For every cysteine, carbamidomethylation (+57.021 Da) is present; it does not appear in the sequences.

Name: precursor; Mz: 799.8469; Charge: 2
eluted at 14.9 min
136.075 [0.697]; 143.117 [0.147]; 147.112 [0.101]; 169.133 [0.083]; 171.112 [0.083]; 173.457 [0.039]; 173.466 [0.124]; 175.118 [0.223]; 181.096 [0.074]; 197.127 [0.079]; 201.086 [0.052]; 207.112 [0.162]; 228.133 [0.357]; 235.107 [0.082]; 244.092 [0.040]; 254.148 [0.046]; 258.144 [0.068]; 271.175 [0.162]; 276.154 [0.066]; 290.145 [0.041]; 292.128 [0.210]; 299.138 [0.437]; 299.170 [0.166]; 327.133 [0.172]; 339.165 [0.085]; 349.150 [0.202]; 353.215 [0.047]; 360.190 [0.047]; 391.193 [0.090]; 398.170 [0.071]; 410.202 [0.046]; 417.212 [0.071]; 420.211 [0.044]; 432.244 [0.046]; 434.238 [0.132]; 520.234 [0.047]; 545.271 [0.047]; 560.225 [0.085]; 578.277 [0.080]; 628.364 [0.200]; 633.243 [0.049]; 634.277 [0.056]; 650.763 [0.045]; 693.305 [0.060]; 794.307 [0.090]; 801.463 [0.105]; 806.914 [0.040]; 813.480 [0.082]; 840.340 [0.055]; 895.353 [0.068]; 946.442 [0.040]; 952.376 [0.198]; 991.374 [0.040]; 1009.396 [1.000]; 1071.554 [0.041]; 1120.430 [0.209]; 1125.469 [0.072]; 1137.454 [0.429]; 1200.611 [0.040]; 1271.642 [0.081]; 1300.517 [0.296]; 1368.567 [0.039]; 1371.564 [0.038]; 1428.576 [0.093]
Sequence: GIGAYQGGTCNETDR (0.99)
Modifications: only the fixed ones; Chemical formula: C63H99N21O26S; Calculated mass: 1597.6791 Da; Mass error: +0.1 ppm; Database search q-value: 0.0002; Observed mass: 1597.679 Da; Stretches of unproven order: G1-I2
What each peak is:
175.12	y1
290.15	y2
391.19	y3
520.23	y4
634.28	y5
794.31	y6
895.35	y7
952.38	y8
1009.40	y9
1137.45	y10
1300.52	y11
650.76	y11++
1371.56	y12
1428.58	y13
171.11	b2
228.13	b3
299.17	b4
1120.43	y10-NH3
560.23	y10-H2O++
143.12	a2
271.18	a4
207.11	int AY-CO
235.11	int AY
244.09	int NE
292.13	int YQ
349.15	int YQG
136.08	imm(Y)

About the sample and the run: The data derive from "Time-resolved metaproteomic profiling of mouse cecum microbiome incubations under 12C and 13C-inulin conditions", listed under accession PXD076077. The protein sample was treated with trypsin for digestion. These are HCD spectra acquired on Orbitrap Fusion.